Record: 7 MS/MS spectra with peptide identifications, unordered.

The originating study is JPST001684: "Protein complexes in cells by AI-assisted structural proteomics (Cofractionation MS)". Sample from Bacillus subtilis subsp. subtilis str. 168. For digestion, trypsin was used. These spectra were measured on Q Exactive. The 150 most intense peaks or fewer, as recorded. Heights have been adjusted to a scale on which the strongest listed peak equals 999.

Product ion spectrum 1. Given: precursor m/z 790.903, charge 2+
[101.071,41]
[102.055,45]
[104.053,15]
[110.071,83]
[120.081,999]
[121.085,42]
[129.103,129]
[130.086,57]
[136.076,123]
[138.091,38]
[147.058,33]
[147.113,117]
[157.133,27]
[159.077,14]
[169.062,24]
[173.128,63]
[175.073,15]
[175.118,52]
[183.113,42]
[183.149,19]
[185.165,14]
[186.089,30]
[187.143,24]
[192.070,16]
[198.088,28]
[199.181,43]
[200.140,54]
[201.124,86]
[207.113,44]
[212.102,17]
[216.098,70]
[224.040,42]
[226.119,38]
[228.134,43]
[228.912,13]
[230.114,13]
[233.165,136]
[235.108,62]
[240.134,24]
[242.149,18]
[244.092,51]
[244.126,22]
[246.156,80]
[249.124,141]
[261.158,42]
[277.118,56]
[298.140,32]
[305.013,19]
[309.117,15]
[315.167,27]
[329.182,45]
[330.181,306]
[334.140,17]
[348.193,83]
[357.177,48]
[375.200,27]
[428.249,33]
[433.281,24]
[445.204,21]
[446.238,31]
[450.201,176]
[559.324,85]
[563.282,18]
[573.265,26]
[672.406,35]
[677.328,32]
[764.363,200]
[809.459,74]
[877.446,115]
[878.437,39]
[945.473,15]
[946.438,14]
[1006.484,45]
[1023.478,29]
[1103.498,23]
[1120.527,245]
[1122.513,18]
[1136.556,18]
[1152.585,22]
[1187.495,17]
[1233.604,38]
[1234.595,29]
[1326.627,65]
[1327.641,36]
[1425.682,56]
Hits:
  ISFINEISNIC[+71.0371]EK [0.90]
Ions assigned:
m/z 147.113: y1
m/z 450.201: y3
m/z 563.282: y4
m/z 677.328: y5
m/z 764.363: y6
m/z 877.446: y7
m/z 1006.484: y8
m/z 1120.527: y9
m/z 1233.604: y10
m/z 201.124: b2
m/z 348.193: b3
m/z 129.103: y1-H2O
m/z 130.086: y1-NH3
m/z 1103.498: y9-NH3
m/z 183.113: b2-H2O
m/z 330.181: b3-H2O
m/z 173.128: a2
m/z 200.140: internal IN-CO
m/z 207.113: internal SF-CO
m/z 216.098: internal NE-CO
m/z 228.134: internal IN
m/z 233.165: internal FI-CO
m/z 235.108: internal SF
m/z 244.092: internal NE
m/z 261.158: internal FI
m/z 315.167: internal ISN
m/z 357.177: internal INE
m/z 375.200: internal FIN
m/z 428.249: internal ISNI
m/z 102.055: imm(E)
m/z 120.081: imm(F)
m/z 121.085: imm(F) M+1

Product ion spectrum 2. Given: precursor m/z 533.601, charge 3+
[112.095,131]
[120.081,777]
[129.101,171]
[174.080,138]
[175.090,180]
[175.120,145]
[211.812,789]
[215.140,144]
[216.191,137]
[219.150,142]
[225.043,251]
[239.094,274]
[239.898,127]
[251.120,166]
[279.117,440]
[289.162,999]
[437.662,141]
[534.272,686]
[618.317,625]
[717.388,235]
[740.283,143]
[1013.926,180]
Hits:
  MFVFEDIVTLDNR [0.90]
Ions assigned:
m/z 175.120: y1
m/z 289.162: y2
m/z 618.317: y5
m/z 717.388: y6
m/z 279.117: b2
m/z 251.120: a2
m/z 215.140: internal TL
m/z 120.081: imm(F)

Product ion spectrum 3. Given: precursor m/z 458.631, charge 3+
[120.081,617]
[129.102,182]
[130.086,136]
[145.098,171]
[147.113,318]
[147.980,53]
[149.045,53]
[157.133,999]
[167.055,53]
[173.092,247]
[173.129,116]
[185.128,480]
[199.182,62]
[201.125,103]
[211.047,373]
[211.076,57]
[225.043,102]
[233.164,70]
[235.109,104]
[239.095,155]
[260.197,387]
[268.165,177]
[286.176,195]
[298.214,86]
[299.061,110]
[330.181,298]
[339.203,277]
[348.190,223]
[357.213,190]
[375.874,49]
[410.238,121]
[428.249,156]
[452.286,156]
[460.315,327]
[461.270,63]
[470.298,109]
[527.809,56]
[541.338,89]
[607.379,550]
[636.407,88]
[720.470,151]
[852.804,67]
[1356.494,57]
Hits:
  ALTAIALLFSILK [0.99]
Ions assigned:
m/z 147.113: y1
m/z 260.197: y2
m/z 460.315: y4
m/z 607.379: y5
m/z 720.470: y6
m/z 185.128: b2
m/z 286.176: b3
m/z 357.213: b4
m/z 470.298: b5
m/z 541.338: b6
m/z 129.102: y1-H2O
m/z 130.086: y1-NH3
m/z 268.165: b3-H2O
m/z 339.203: b4-H2O
m/z 452.286: b5-H2O
m/z 636.407: b7-H2O
m/z 157.133: a2
m/z 145.098: internal TA-CO
m/z 173.092: internal TA
m/z 173.129: internal SI-CO
m/z 201.125: internal SI
m/z 235.109: internal FS
m/z 298.214: internal IAL
m/z 330.181: internal LFS-H2O
m/z 348.190: internal LFS
m/z 120.081: imm(F)

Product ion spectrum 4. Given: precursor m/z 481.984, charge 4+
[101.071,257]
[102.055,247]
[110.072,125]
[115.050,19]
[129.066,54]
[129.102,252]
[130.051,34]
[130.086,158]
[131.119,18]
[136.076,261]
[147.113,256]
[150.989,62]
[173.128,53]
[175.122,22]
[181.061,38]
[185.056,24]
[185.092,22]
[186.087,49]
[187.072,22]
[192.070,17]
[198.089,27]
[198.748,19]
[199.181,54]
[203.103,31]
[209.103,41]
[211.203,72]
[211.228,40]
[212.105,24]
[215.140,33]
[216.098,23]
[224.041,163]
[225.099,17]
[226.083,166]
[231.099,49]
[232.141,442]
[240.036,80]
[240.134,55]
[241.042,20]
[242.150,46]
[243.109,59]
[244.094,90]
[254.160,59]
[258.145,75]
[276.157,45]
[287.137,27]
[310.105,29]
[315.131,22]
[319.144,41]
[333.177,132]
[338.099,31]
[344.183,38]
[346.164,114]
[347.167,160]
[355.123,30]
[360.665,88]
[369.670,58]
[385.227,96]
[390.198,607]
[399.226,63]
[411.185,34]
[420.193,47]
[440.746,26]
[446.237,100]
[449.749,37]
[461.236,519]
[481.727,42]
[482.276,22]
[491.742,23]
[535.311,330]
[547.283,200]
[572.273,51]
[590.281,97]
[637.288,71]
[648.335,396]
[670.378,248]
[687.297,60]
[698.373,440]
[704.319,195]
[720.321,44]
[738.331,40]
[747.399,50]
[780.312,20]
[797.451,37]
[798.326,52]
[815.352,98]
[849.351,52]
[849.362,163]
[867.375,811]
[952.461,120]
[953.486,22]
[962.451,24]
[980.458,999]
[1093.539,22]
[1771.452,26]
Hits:
  AHHYQTELIQNEAGGEK [0.99]
Ions assigned:
m/z 147.113: y1
m/z 276.157: y2
m/z 333.177: y3
m/z 390.198: y4
m/z 461.236: y5
m/z 590.281: y6
m/z 704.319: y7
m/z 209.103: b2
m/z 346.164: b3
m/z 637.288: b5
m/z 319.144: b5(2+)
m/z 738.331: b6
m/z 369.670: b6(2+)
m/z 867.375: b7
m/z 980.458: b8
m/z 1093.539: b9
m/z 547.283: b9(2+)
m/z 129.102: y1-H2O
m/z 130.086: y1-NH3
m/z 258.145: y2-H2O
m/z 572.273: y6-H2O
m/z 687.297: y7-NH3
m/z 815.352: y8-NH3
m/z 720.321: b6-H2O
m/z 360.665: b6-H2O(2+)
m/z 849.362: b7-H2O
m/z 962.451: b8-H2O
m/z 952.461: a8
m/z 115.050: internal GG
m/z 129.066: internal AG
m/z 186.087: internal AGG
m/z 187.072: internal GE
m/z 203.103: internal TE-CO
m/z 216.098: internal NE-CO
m/z 226.083: internal NE-H2O
m/z 231.099: internal TE
m/z 242.150: internal IQ
m/z 243.109: internal QN
m/z 244.094: internal NE
m/z 315.131: internal NEA
m/z 344.183: internal TEL
m/z 101.071: imm(Q)
m/z 102.055: imm(E)
m/z 110.072: imm(H)
m/z 136.076: imm(Y)

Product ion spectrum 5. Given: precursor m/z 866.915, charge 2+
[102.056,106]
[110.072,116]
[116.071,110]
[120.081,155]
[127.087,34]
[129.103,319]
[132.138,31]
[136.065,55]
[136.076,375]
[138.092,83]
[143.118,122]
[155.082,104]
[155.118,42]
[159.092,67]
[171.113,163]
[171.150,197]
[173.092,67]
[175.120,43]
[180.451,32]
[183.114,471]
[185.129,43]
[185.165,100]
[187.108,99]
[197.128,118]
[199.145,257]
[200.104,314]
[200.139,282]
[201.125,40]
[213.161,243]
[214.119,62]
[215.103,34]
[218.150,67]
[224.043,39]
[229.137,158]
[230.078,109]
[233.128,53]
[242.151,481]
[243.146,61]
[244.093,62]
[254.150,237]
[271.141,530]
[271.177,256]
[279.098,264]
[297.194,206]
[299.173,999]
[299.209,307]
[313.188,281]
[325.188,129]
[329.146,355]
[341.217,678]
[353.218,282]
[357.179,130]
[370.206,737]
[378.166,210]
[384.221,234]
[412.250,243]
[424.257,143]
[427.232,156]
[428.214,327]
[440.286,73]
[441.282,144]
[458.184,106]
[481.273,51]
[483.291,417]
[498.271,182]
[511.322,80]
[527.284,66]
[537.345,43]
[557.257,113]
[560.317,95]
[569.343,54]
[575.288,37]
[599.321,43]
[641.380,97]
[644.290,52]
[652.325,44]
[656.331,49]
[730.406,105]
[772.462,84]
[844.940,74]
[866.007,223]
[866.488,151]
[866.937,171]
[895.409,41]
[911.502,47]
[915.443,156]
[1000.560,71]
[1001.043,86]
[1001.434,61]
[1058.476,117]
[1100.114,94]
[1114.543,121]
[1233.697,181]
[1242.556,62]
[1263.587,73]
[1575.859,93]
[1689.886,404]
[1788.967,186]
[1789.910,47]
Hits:
  DYVLQLLEDHC[+71.0371]ADK [0.85]
Ions assigned:
m/z 644.290: y5
m/z 1001.434: y8
m/z 279.098: b2
m/z 378.166: b3
m/z 129.103: y1-H2O
m/z 102.056: imm(E)
m/z 110.072: imm(H)
m/z 136.076: imm(Y)

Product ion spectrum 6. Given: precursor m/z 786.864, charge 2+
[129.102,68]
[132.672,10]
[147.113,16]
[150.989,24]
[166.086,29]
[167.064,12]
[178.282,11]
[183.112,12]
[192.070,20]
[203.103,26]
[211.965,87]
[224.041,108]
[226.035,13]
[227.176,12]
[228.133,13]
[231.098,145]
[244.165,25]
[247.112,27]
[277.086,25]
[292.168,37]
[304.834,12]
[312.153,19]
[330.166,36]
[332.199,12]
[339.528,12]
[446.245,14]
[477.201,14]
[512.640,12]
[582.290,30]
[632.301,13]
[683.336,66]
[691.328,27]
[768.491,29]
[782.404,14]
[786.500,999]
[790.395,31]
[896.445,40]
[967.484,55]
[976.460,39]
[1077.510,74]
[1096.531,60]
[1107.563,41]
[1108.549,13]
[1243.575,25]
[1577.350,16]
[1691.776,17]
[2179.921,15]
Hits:
  TEVM[+15.9949]EANVTGTGGYK [0.99]
Ions assigned:
m/z 147.113: y1
m/z 582.290: y6
m/z 683.336: y7
m/z 782.404: y8
m/z 896.445: y9
m/z 967.484: y10
m/z 1096.531: y11
m/z 231.098: b2
m/z 330.166: b3
m/z 477.201: b4
m/z 129.102: y1-H2O
m/z 312.153: b3-H2O
m/z 203.103: a2

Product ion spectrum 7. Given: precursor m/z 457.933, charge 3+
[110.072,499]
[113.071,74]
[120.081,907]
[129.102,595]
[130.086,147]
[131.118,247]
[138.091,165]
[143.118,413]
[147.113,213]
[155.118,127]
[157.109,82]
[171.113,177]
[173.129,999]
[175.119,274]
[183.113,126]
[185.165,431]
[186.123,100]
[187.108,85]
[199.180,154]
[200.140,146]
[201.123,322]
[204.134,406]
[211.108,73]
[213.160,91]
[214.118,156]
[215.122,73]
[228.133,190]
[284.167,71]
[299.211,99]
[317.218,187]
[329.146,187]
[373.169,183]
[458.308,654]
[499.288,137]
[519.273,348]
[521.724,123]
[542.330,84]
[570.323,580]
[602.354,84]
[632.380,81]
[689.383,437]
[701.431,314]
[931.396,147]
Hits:
  KIAADALGLSDIGK [0.99]
Ions assigned:
m/z 147.113: y1
m/z 204.134: y2
m/z 317.218: y3
m/z 519.273: y5
m/z 689.383: y7
m/z 499.288: b5
m/z 570.323: b6
m/z 129.102: y1-H2O
m/z 130.086: y1-NH3
m/z 186.123: y2-H2O
m/z 187.108: y2-NH3
m/z 542.330: a6
m/z 329.146: internal AADA
m/z 373.169: internal GLSD